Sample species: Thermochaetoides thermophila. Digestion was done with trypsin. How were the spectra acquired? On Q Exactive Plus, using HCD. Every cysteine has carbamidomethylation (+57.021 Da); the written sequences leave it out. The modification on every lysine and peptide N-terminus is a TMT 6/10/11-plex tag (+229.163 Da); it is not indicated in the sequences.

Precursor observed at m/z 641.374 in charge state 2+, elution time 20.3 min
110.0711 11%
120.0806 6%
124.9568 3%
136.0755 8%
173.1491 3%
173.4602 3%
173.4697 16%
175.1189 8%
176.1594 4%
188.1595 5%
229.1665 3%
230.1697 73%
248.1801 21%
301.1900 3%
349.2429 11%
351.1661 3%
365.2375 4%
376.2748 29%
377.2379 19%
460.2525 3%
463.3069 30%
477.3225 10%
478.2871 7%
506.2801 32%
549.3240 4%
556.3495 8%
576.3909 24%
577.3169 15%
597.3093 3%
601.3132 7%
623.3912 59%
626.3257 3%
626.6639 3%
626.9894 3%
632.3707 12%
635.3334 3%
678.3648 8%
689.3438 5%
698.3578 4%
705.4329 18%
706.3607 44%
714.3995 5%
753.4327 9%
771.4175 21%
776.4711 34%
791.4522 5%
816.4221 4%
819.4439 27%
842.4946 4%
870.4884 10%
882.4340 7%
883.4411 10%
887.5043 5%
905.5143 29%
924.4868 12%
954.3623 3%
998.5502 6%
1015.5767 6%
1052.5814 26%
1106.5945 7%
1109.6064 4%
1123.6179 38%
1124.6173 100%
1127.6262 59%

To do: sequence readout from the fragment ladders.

The precursor ion (m/z 641.374, charge 2+) has a neutral mass of 1280.733 Da.

y ladder from the C-terminus, baseline water + proton = 19.018:
y1 376.2748: +357.2570 = K(+229.16)
y2 463.3069: +87.0321 = S
y3 576.3909: +113.0840 = L/I
y4 705.4329: +129.0420 = E
y5 776.4711: +71.0382 = A
y6 905.5143: +129.0432 = E
Remainder from the last y ion to MH+: 376.23 = F with the terminal +229.16

Series: b; read from: N-terminus; start: a proton (1.007):
b1 377.2379: +376.2306 = F with the terminal +229.16
b2 506.2801: +129.0422 = E
b3 577.3169: +71.0368 = A
b4 706.3607: +129.0438 = E
b5 819.4439: +113.0832 = L/I
From the last b ion to the whole peptide (MH+, less water): 444.29 = possibly K(+229.16) + S

The match is the peptide FEAEISK. Its calculated mass is 1280.738 Da. Telling L from I takes more than these masses.

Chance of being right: 99%
Peaks accounted for:
whole tag	230.17
b4	706.36
y5	776.47
b2	506.28
y2	463.31
y1	376.27
y6	905.51
b5	819.44
y3	576.39
b1	377.24
y4	705.43
b3	577.32
p-H2O++	632.37
a1	349.24
a4	678.36
a2	478.29
imm. F	120.08
y6-H2O	887.50
a5	791.45
a3	549.32